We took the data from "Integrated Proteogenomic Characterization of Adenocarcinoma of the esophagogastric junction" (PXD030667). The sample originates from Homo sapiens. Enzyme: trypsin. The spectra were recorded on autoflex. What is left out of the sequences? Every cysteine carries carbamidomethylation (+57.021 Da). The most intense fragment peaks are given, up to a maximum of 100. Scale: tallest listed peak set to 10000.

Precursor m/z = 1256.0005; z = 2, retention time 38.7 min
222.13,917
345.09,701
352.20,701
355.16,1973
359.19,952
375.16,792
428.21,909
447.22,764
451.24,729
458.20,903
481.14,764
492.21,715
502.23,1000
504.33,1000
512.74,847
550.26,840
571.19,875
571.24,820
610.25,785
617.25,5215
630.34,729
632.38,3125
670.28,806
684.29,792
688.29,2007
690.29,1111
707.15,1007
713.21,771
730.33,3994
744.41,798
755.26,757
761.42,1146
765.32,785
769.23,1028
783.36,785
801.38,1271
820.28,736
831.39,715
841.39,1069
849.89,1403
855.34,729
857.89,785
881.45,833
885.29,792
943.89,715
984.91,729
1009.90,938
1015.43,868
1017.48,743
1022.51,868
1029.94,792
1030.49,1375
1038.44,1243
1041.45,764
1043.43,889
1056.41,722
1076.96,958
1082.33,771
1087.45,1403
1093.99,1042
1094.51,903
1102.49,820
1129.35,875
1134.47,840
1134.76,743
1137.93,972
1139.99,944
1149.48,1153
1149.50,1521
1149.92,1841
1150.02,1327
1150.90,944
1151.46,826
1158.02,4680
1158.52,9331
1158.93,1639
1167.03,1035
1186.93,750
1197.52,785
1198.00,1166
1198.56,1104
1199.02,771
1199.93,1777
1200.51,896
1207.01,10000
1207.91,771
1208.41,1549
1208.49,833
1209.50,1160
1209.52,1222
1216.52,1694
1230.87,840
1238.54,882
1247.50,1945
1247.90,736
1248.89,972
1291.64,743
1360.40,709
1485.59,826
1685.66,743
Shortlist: {"(-17.03)-QKDFDIAEQNES(+79.97)S(+79.97)DEESLRK": "90%"}
Chemical formula: C97H153N27O47P2; Calculated mass: 2509.9887 Da; Precursor error: -0.9 ppm; Intensity explained: 27%; Bond coverage: 8 of 19; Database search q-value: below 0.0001; Protein match: DnaJ homolog subfamily C member 1 (DNAJC1, Q96KC8); Measured neutral mass: 2509.986 Da; Order taken from the database: Q1-D3, E8-S12, S13-D14, E16-K20
Peak assignments: [(355.16, "b3"), (447.22, "int(FDIA)"), (502.23, "b4"), (617.25, "b5"), (632.38, "y5"), (730.33, "b6"), (761.42, "y6"), (783.36, "b7-H2O"), (801.38, "b7"), (1029.94, "y17-H3PO4^2+"), (1041.45, "b9-NH3"), (1043.43, "y8"), (1087.45, "y18-H3PO4^2+"), (1207.01, "precursor-H3PO4^2+"), (1247.50, "precursor-NH3^2+")]